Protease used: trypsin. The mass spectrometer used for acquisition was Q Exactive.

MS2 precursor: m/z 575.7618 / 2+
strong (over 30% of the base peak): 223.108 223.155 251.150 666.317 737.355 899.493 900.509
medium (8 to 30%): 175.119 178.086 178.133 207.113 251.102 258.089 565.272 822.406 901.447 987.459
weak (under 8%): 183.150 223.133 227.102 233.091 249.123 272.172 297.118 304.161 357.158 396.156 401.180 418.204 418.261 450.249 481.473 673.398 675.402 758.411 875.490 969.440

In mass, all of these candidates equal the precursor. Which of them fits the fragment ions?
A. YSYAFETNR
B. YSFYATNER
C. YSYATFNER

C

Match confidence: 99%
Peak assignments: 666.32 = y5+, 223.11 = a2+, 737.36 = y6+, 175.12 = y1+, 987.46 = y8+, 565.27 = y4+, 251.10 = b2+, 401.18 = y3-NH3+, 304.16 = y2+, 969.44 = y8-H2O+, 418.20 = y3+, 396.16 = b3-H2O+, 233.09 = b2-H2O+